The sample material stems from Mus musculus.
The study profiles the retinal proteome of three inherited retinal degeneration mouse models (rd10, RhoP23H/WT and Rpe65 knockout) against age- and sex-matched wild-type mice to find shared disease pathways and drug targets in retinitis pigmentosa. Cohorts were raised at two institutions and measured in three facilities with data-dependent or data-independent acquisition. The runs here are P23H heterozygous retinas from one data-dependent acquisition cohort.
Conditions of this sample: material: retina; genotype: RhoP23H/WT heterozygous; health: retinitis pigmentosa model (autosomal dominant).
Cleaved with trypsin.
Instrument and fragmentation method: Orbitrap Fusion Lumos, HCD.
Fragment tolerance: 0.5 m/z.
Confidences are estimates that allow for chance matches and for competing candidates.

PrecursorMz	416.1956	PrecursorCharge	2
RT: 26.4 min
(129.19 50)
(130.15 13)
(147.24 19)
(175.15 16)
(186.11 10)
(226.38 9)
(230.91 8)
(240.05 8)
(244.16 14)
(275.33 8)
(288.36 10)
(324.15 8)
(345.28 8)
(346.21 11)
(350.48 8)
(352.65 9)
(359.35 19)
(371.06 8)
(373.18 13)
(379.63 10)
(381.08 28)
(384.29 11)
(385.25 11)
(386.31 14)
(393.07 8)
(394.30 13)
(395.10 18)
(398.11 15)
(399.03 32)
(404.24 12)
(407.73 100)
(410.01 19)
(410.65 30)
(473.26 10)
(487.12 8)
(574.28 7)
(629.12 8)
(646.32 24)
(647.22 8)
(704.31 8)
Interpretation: QEQSDPK
Confidence: 99%
PTMs: none; Monoisotopic mass: 830.3770 Da; Bond coverage: 5 of 6; Taxon: Mus musculus
Ions assigned: 147.24 -> y1; 244.16 -> y2; 359.35 -> y3; 574.28 -> y5; 386.31 -> b3; 473.26 -> b4; 129.19 -> y1-18